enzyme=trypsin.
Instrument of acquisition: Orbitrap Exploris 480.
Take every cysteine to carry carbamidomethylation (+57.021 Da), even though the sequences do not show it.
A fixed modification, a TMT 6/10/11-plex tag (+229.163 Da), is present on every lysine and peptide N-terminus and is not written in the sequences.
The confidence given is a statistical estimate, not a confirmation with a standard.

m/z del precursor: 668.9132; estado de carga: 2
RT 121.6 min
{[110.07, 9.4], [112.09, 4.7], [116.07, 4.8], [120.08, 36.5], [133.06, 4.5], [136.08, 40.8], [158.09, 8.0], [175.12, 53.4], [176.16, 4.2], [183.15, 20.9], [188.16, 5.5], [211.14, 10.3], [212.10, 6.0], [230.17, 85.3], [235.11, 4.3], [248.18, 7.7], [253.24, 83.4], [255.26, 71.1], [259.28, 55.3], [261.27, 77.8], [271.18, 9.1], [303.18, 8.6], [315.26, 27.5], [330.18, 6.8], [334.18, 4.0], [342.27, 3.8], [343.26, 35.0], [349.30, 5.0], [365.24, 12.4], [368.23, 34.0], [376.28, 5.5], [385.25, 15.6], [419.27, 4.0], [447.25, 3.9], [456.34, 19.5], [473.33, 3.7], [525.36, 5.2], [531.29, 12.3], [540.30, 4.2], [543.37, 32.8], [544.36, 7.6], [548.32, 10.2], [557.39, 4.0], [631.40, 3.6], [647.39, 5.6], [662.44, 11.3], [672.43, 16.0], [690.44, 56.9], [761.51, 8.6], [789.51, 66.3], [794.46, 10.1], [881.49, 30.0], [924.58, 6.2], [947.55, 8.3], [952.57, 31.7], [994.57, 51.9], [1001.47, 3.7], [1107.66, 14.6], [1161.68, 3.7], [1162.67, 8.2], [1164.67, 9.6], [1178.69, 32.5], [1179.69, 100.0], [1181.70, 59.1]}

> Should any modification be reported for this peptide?
Nope.

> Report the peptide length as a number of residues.
Number of residues: 9.

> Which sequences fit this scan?
ILSFVYPIR
Match probability: 99%
Runners-up: -

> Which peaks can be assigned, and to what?
175.12 [y_1], 385.25 [y_3], 548.32 [y_4], 647.39 [y_5], 794.46 [y_6], 881.49 [y_7], 994.57 [y_8], 343.26 [b_1], 456.34 [b_2], 543.37 [b_3], 690.44 [b_4], 789.51 [b_5], 952.57 [b_6], 158.09 [y_1-NH3], 271.18 [y_2-NH3], 368.23 [y_3-NH3], 531.29 [y_4-NH3], 525.36 [b_3-H2O], 672.43 [b_4-H2O], 315.26 [a_1], 662.44 [a_4], 761.51 [a_5], 924.58 [a_6], 183.15 [int(PI-CO)], 211.14 [int(PI)], 235.11 [int(SF)], 334.18 [int(SFV)], 112.09 [imm. R-NH3], 120.08 [imm. F], 136.08 [imm. Y], 230.17 [tag ion]

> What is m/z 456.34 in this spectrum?
Identity of m/z 456.34: b_2 - the first 2 residues (IL), charge 1+.

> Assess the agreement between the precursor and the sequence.
By calculation the m/z is 668.9132, which means an error of +0.1 ppm.

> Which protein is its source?
Long-chain fatty acid transport protein 4 (Slc27a4, Q91VE0), residues 409 to 417.